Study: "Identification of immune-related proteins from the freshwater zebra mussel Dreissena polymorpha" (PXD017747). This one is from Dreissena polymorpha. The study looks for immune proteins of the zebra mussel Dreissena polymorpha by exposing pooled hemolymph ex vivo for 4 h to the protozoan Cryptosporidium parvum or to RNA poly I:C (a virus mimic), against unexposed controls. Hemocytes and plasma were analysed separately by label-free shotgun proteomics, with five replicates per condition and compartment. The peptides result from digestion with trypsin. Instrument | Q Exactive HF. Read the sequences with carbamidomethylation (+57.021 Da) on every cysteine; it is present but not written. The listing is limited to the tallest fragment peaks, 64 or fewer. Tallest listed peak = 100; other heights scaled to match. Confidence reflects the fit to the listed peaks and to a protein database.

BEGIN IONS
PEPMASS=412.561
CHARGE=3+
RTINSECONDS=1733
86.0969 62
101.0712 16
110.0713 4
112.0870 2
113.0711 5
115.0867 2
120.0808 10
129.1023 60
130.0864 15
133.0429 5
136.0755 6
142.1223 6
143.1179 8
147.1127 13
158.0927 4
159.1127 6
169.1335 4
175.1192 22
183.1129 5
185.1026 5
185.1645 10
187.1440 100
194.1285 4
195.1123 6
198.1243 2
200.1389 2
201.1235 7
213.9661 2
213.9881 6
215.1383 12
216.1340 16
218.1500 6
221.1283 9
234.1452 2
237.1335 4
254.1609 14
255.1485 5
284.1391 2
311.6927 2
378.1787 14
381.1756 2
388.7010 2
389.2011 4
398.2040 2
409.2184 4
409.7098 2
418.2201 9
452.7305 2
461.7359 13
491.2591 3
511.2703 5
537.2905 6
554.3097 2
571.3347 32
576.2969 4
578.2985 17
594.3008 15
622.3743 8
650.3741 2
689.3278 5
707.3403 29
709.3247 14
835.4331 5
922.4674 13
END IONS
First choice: TLVSKESLCAK
Conf.: very high, 99%
Calculated mass: 1234.6591 Da; Bonds covered: 9 of 10; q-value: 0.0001; Protein's organism: Dreissena polymorpha
Annotation:
L/I immonium 86.0969
y1-H2O 129.1023
y1-NH3 130.0864
C(cam) immonium 133.0429
y1 147.1127
a2 187.1440
int. SK-H2O 198.1243
y2-H2O 200.1389
y2-NH3 201.1235
b2 215.1383
int. SK 216.1340
y2 218.1500
y3 378.1787
y7-H2O²⁺ 409.2184
y7-NH3²⁺ 409.7098
y7²⁺ 418.2201
y8-H2O²⁺ 452.7305
y8²⁺ 461.7359
y4 491.2591
y9²⁺ 511.2703
y5 578.2985
y6-H2O 689.3278
y6 707.3403
y7 835.4331
y8 922.4674